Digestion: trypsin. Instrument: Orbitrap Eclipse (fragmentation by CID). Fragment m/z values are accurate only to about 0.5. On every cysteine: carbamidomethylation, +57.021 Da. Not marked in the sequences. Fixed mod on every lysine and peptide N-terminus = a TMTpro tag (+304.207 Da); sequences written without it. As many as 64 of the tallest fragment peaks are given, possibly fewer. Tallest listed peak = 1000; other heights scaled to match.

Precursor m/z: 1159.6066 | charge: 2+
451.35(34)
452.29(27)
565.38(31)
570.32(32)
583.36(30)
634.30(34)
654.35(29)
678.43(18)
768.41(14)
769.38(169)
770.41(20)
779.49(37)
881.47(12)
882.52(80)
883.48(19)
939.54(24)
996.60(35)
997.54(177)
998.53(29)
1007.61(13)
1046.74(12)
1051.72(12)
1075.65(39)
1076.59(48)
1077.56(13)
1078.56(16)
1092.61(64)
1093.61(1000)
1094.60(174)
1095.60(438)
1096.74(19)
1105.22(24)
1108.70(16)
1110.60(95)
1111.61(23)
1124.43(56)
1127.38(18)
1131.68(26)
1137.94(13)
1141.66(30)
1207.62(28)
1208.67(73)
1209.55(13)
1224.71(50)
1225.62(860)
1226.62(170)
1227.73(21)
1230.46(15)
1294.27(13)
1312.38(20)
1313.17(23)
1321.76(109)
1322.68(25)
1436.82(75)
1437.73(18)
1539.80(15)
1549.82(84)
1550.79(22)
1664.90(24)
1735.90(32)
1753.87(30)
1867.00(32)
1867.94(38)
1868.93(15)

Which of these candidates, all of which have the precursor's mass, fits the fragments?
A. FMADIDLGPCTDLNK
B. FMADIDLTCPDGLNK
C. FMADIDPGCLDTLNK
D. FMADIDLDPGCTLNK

D = FMADIDLDPGCTLNK.

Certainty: confident, 99%
Fragment ions: 451.35 [y1]; 452.29 [b1]; 583.36 [b2]; 654.35 [b3]; 769.38 [b4]; 770.41 [b4 isotope]; 779.49 [y4]; 882.52 [b5]; 883.48 [b5 isotope]; 939.54 [y5]; 996.60 [y6]; 997.54 [b6]; 998.53 [b6 isotope]; 1075.65 [y7-H2O]; 1076.59 [y7-NH3]; 1077.56 [y7-NH3 isotope]; 1092.61 [b7-H2O]; 1093.61 [y7]; 1094.60 [y7 isotope]; 1110.60 [b7]; 1111.61 [b7 isotope]; 1207.62 [b8-H2O]; 1208.67 [y8]; 1209.55 [y8 isotope]; 1225.62 [b8]; 1226.62 [b8 isotope]; 1321.76 [y9]; 1322.68 [b9]; 1436.82 [y10]; 1437.73 [y10 isotope]; 1539.80 [b11]; 1549.82 [y11]; 1550.79 [y11 isotope]; 1664.90 [y12]; 1753.87 [b13]; 1867.00 [y14]; 1867.94 [b14]; 1868.93 [b14 isotope]